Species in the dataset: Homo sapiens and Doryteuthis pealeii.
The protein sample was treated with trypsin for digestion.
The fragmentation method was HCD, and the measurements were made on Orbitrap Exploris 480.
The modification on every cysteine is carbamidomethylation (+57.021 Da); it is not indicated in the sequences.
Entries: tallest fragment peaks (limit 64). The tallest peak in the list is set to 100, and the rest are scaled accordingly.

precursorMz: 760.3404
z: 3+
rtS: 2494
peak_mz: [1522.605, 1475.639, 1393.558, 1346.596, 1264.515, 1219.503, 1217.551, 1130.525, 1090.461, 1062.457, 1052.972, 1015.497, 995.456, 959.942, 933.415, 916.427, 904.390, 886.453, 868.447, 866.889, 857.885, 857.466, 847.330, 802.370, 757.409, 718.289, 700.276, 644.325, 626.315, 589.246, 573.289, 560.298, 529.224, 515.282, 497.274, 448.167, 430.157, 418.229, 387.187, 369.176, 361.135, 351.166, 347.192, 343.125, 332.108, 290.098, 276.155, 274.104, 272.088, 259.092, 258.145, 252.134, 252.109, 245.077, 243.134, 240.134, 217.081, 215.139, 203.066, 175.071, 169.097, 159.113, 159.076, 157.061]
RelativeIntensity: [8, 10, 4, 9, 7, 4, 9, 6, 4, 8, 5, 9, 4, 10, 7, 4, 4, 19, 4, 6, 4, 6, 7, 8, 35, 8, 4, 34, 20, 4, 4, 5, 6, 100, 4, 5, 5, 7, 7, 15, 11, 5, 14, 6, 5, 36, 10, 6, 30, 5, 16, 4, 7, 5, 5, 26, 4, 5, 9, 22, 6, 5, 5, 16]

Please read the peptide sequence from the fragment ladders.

Neutral precursor mass: 2277.999 Da, from m/z 760.3404 at charge 3+.

From a start of water plus a proton (19.018), the y ions read from the C-terminal end:
y2 276.155: +257.137 = maybe E + K, or R + T; order not shown
y3 347.192: +71.037 = A
y4 418.229: +71.037 = A
y5 515.282: +97.053 = P
y6 644.325: +129.043 = E
y7 757.409: +113.084 = L/I
y8 886.453: +129.044 = E
y9 1015.497: +129.044 = E
y10 1130.525: +115.028 = D
y11 1217.551: +87.026 = S
y12 1346.596: +129.045 = E
y13 1475.639: +129.043 = E
Between the last y ion and the whole peptide (MH+): 803.37 = a gap, not read here

b ions read from the N-terminal end; the starting point is a proton (1.007):
b2 175.071: +174.064 = perhaps S + S
b3 290.098: +115.027 = D
b4 361.135: +71.037 = A
b5 448.167: +87.032 = S
b ion 933.415: +485.248 = a gap, not read here
b ion 1062.457: +129.042 = E
b ion 1264.515: +202.058 = maybe A + M, or D + S; order not shown
b ion 1393.558: +129.043 = E
b ion 1522.605: +129.047 = E

Across the two ladders, b 448.167 to the complement of y 1475.639: 356.21 = a gap, not read here

The steps fix [174.064 Da]DAS[356.21 Da]EESDEELEPAA[257.137 Da], where a mass stands for residues that they leave open. Read L as L or I.

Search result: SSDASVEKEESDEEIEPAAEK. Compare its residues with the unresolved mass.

SS weighs 174.064, for the gap of 174.064.
VEK weighs 356.206, for the gap of 356.21.
EK weighs 257.138, for the gap of 257.137.
Peptide mass: 2277.997 Da (calculated).

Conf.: 0.99
Annotation:
157.061: b2-H2O
159.076: internal AS
169.097: internal PA
175.071: b2
203.066: internal SD
215.139: internal EI-CO
217.081: internal ES
240.134: internal PAA
243.134: internal EI
245.077: internal DE
258.145: y5++
259.092: internal EE
272.088: b3-H2O
274.104: internal SDA
276.155: y2
290.098: b3
332.108: internal ESD
343.125: b4-H2O
347.192: y3
361.135: b4
369.176: internal EPAA
387.187: internal EKE
418.229: y4
430.157: b5-H2O
448.167: b5
497.274: y5-H2O
515.282: y5
529.224: b6-H2O
626.315: y6-H2O
644.325: y6
757.409: y7
802.370: y14++
857.885: y15-H2O++
866.889: y15++
868.447: y8-H2O
886.453: y8
916.427: y16++
933.415: b9
959.942: y17++
995.456: y18++
1015.497: y9
1052.972: y19++
1062.457: b10
1130.525: y10
1217.551: y11
1264.515: b12
1346.596: y12
1393.558: b13
1475.639: y13
1522.605: b14